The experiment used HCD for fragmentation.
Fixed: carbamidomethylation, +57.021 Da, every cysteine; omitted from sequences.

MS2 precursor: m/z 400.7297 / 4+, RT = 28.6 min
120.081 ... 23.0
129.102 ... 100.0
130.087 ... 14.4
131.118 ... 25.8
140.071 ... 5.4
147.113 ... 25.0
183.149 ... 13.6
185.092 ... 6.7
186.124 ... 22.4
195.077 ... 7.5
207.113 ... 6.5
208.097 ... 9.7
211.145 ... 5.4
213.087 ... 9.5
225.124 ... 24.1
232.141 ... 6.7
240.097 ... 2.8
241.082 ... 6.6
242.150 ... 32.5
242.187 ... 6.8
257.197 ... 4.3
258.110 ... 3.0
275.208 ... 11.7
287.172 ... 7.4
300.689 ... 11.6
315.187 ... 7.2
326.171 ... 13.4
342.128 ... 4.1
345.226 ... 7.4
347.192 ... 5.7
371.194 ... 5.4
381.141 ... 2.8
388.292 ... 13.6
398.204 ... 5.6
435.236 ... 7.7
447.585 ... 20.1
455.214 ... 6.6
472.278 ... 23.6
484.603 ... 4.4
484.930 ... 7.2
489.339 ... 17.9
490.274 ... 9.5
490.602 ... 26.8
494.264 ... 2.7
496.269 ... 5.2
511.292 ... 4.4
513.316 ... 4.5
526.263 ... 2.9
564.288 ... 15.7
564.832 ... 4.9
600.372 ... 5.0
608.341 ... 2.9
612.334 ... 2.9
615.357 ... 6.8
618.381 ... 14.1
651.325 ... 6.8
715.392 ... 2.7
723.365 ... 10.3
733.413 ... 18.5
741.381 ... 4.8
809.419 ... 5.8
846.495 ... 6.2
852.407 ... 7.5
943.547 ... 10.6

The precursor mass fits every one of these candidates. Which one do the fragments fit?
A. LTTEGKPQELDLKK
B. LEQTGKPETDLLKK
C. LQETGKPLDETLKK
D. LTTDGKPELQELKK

Answer: C
Matches (b and y ions) = 4 for A, 11 for B, 15 for C and 4 for D.

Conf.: firm
Peak annotations: 147.113 [y1], 275.208 [y2], 388.292 [y3], 489.339 [y4], 618.381 [y5], 733.413 [y6], 846.495 [y7], 943.547 [y8], 472.278 [y8++], 315.187 [y8+++], 564.832 [y10++], 615.357 [y11++], 496.269 [y13+++], 242.150 [b2], 371.194 [b3], 129.102 [y1-H2O], 130.087 [y1-NH3], 257.197 [y2-H2O], 600.372 [y5-H2O], 300.689 [y5-H2O++], 715.392 [y6-H2O], 225.124 [b2-NH3], 455.214 [b4-NH3], 287.172 [int TGK], 326.171 [int PLD]